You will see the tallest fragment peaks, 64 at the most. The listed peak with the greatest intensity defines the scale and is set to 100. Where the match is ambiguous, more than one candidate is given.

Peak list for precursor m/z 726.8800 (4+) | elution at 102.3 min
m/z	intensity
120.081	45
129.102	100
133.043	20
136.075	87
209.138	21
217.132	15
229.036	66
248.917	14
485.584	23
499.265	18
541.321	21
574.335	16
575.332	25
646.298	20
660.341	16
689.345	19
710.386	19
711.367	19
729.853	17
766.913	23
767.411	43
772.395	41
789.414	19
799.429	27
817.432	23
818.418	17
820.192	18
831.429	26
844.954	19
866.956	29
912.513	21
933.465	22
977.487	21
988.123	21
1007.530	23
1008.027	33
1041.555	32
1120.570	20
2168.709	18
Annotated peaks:
766.913 → y13 2+
831.429 → y14 2+
866.956 → y15 2+
799.429 → b7
912.513 → b8
1041.555 → b9
1007.530 → b18 2+
711.367 → b6-NH3
767.411 → y13 2+ isotope
1008.027 → b18 2+ isotope
First choice: KTQEQLALEMAELTARISQLEM[Oxidation]ARQ
Match confidence: very likely, 90%
Alternatives: none found
Elemental formula: C121H210N36O42S2; Monoisotopic mass: 2903.4845 Da; Precursor mass error: +2.2 ppm; Bonds covered: 7 of 24; Protein match: Moesin (MSN, P26038); Position in protein: 412-436; Measured neutral mass: 2903.491 Da

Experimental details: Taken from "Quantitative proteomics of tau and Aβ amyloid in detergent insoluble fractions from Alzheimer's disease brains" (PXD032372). This sample is of Homo sapiens origin. The protease here was Lys-N. Instrument: Orbitrap Eclipse; fragmentation: HCD.